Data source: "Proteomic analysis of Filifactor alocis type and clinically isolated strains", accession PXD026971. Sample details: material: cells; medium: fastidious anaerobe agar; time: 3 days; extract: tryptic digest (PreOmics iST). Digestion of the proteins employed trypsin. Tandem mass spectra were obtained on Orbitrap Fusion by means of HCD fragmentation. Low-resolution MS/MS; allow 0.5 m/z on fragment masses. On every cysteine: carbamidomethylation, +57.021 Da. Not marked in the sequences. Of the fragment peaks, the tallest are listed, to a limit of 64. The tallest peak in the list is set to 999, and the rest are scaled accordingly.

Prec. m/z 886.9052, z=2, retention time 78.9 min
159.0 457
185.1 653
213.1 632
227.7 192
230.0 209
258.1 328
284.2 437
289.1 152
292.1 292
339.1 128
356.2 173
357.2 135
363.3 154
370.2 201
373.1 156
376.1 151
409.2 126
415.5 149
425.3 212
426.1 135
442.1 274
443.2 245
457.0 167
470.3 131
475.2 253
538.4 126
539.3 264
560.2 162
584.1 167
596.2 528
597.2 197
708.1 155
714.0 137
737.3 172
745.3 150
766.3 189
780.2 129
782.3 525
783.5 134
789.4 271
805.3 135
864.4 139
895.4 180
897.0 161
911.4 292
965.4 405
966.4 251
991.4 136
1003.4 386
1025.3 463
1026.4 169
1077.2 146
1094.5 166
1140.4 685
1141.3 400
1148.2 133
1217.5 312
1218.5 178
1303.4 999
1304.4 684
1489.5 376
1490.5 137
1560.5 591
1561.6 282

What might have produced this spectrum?
IVAWYDNEWGYSNR (0.99)

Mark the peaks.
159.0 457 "immonium W"
185.1 653 "a2"
213.1 632 "b2"
227.7 192 "unassigned"
230.0 209 "unassigned"
258.1 328 "unassigned"
284.2 437 "b3"
289.1 152 "y2"
292.1 292 "unassigned"
339.1 128 "unassigned"
356.2 173 "unassigned"
357.2 135 "unassigned"
363.3 154 "unassigned"
370.2 201 "unassigned"
373.1 156 "unassigned"
376.1 151 "y3"
409.2 126 "unassigned"
415.5 149 "unassigned"
425.3 212 "unassigned"
426.1 135 "unassigned"
442.1 274 "a4"
443.2 245 "unassigned"
457.0 167 "unassigned"
470.3 131 "b4"
475.2 253 "unassigned"
538.4 126 "unassigned"
539.3 264 "y4"
560.2 162 "unassigned"
584.1 167 "unassigned"
596.2 528 "y5"
597.2 197 "y5+i"
708.1 155 "unassigned"
714.0 137 "unassigned"
737.3 172 "unassigned"
745.3 150 "y11(2+)"
766.3 189 "unassigned"
780.2 129 "unassigned"
782.3 525 "y6"
783.5 134 "y6+i"
789.4 271 "unassigned"
805.3 135 "unassigned"
864.4 139 "unassigned"
895.4 180 "unassigned"
897.0 161 "unassigned"
911.4 292 "y7"
965.4 405 "unassigned"
966.4 251 "unassigned"
991.4 136 "b8"
1003.4 386 "unassigned"
1025.3 463 "y8"
1026.4 169 "y8+i"
1077.2 146 "unassigned"
1094.5 166 "unassigned"
1140.4 685 "y9"
1141.3 400 "y9+i"
1148.2 133 "unassigned"
1217.5 312 "unassigned"
1218.5 178 "unassigned"
1303.4 999 "y10"
1304.4 684 "y10+i"
1489.5 376 "y11"
1490.5 137 "y11+i"
1560.5 591 "y12"
1561.6 282 "y12+i"

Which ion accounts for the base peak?
m/z 1303.4 is y10: the last 10 residues (YDNEWGYSNR), charge 1+.

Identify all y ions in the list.
y2, y3, y4, y5, y6, y7, y8, y9, y10, y11 and y12.

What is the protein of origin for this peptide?
Glyceraldehyde-3-phosphate dehydrogenase (gap, D6GSK9), residues 313 to 326.

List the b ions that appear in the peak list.
b2, b3, b4 and b8.